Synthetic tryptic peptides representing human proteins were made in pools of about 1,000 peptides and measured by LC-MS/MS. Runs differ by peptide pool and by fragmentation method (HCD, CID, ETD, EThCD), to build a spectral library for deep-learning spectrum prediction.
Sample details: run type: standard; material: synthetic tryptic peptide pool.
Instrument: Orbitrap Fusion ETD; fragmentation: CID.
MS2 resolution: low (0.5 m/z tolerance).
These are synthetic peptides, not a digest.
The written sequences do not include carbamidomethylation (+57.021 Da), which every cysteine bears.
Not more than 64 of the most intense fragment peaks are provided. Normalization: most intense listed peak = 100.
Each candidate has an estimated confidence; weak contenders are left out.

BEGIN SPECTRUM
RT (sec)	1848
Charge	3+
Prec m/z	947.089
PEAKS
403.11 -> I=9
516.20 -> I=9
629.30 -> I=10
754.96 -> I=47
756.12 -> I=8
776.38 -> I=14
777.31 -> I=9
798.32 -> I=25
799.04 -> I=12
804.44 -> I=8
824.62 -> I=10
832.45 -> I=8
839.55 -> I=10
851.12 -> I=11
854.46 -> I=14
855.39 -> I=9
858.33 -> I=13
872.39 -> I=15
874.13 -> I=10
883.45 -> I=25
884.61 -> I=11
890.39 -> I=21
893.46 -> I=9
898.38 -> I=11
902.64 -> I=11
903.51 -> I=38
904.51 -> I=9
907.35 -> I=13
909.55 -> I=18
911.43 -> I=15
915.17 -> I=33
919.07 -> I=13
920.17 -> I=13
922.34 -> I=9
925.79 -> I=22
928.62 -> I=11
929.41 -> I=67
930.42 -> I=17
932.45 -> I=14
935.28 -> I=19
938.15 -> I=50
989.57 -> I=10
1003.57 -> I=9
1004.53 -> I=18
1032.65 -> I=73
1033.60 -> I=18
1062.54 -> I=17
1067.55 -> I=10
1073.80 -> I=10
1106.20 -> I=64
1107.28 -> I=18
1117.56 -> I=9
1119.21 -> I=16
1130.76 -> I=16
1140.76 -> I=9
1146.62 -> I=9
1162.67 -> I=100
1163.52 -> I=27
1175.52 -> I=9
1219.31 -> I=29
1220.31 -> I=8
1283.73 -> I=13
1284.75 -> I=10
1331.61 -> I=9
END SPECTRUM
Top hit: SGEEIIM(+15.99)GDPAQSPESKDSTEMSLER 90%
Modified residues: oxidation on M7; Theoretical neutral mass: 2838.2535 Da; Backbone bonds with an ion: 8 of 25; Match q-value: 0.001; Precursor neutral mass: 2838.245 Da; Stretches of unproven order: S1-E3, G8-Q12, P14-K17, D18-R26
Ion assignments: 403.11 = b4, 516.20 = b5, 629.30 = b6, 754.96 = y13^2+, 776.38 = b7, 777.31 = b7 M+1, 798.32 = y14^2+, 1032.65 = y19^2+, 1067.55 = y9, 1106.20 = y20^2+, 1162.67 = y21^2+, 1219.31 = y22^2+, 1283.73 = y23^2+, 1331.61 = b13